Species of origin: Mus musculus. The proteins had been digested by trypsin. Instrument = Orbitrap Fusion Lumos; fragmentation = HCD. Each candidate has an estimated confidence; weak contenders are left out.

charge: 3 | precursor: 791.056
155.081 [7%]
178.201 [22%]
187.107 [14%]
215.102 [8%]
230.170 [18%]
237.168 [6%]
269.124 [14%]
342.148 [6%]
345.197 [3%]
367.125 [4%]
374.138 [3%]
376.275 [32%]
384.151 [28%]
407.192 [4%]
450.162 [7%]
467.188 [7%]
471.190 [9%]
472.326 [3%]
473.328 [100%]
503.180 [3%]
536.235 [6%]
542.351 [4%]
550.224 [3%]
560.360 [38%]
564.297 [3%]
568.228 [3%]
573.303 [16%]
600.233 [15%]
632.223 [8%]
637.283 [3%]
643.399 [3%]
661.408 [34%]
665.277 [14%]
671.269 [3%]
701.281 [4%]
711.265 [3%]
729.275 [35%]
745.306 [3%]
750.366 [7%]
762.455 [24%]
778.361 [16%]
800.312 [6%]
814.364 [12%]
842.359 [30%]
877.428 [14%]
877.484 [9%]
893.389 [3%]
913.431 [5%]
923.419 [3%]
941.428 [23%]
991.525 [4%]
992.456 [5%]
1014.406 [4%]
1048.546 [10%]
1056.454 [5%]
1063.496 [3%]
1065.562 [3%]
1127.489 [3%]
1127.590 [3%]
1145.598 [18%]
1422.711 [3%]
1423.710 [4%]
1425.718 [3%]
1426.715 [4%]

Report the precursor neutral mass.
Take the m/z, subtract 1.00728, multiply what remains by 3, and you get 2370.146 Da.

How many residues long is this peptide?
Number of residues: 20.

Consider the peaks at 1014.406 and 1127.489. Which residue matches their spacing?
For a gap of 113.083, the match is leucine or isoleucine (L/I), with residue mass 113.084.

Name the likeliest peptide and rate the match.
1. DVAPPM(ox)EEEIVPGNDTTSPK(tmt) [high]

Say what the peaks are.
m/z 155.08: PG internal
m/z 187.11: a2
m/z 215.10: b2
m/z 230.17: tag ion
m/z 237.17: y2++
m/z 269.12: PGN internal
m/z 342.15: PPM(ox) internal
m/z 374.14: PM(ox)E internal
m/z 376.28: y1
m/z 384.15: PGND internal
m/z 471.19: PPM(ox)E internal
m/z 473.33: y2
m/z 503.18: PM(ox)EE internal
m/z 542.35: y3-H2O
m/z 560.36: y3
m/z 564.30: y9-H2O++
m/z 573.30: y9++
m/z 600.23: PPM(ox)EE internal
m/z 632.22: PM(ox)EEE internal
m/z 643.40: y4-H2O
m/z 661.41: y4
m/z 729.28: PPM(ox)EEE internal
m/z 745.31: PM(ox)EEEI internal
m/z 762.46: y5
m/z 877.48: y6
m/z 991.53: y7
m/z 1014.41: b9
m/z 1048.55: y8
m/z 1063.50: b10-CH4SO
m/z 1127.49: b10
m/z 1127.59: y9-H2O
m/z 1145.60: y9

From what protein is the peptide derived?
Microtubule-associated protein 4 (Map4, P27546), residues 328 to 347.